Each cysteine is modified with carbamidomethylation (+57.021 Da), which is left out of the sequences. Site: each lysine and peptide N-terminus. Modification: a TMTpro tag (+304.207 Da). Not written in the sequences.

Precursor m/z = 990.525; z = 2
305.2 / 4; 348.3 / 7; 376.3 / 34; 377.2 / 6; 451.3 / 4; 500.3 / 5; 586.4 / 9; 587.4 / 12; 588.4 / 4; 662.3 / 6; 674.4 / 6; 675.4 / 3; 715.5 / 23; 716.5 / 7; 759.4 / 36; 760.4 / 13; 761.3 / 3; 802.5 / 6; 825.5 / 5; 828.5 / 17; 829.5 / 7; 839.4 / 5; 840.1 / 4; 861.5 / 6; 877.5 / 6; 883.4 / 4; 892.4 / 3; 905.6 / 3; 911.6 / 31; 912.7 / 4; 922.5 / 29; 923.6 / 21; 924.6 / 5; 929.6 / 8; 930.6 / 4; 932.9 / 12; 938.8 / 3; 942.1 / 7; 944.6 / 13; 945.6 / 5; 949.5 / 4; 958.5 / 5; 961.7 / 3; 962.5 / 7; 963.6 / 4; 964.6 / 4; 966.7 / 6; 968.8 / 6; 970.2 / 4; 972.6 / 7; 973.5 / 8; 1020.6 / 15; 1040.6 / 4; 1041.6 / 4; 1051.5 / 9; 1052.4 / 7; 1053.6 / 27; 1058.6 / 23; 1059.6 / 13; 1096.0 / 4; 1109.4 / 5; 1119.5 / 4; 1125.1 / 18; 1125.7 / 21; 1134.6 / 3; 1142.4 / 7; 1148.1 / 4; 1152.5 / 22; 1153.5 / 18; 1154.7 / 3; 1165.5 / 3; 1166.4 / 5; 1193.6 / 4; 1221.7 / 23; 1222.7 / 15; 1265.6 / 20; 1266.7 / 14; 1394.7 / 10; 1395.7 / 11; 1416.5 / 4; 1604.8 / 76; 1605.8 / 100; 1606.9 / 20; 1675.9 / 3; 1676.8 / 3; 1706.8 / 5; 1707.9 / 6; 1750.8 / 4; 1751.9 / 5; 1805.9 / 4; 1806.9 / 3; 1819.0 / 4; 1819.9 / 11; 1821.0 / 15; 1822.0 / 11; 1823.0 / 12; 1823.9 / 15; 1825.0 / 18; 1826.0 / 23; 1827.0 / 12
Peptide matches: {"APLEITEYPCVEVR": "firm, 99%"}
Molecular formula: C82[13C]7H143N19[15N]2O27S
Matched intensity: 49%
Bonds covered: 10 of 13
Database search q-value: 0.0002
From protein: Ankyrin-2 (ANK2, Q01484)
Position in protein: 1607-1620
Protein's organism: Homo sapiens
Observed mass: 1979.035 Da
Assigned peaks:
  348.3 a1
  376.3 b1
  377.2 b1 13C
  586.4 b3
  662.3 y5
  715.5 b4
  716.5 b4 13C
  759.4 y6
  760.4 y6 13C
  828.5 b5
  829.5 b5 13C
  911.6 b6-H2O
  912.7 b6-H2O 13C
  922.5 y7
  923.6 y7 13C
  929.6 b6
  930.6 b6 13C
  1040.6 b7-H2O
  1051.5 y8
  1052.4 y8 13C
  1058.6 b7
  1059.6 b7 13C
  1134.6 y9-H2O
  1152.5 y9
  1153.5 y9 13C
  1221.7 b8
  1222.7 b8 13C
  1265.6 y10
  1266.7 y10 13C
  1394.7 y11
  1395.7 y11 13C
  1604.8 y13
  1706.8 b12
  1707.9 b12 13C
  1805.9 b13
  1806.9 b13 13C

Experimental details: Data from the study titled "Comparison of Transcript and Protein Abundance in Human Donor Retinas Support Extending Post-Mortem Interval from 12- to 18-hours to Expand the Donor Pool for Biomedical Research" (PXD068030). The sample was sourced from Homo sapiens. Conditions of this sample: material: retina (macular punch inferior to fovea); mixed in multiplex: post-mortem interval 12 h and 18 h, 7 donors; fraction: high pH fraction 21% acetonitrile. Protease: trypsin. Recorded with CID fragmentation (instrument: Orbitrap Eclipse). Low-resolution MS/MS; allow 0.5 m/z on fragment masses.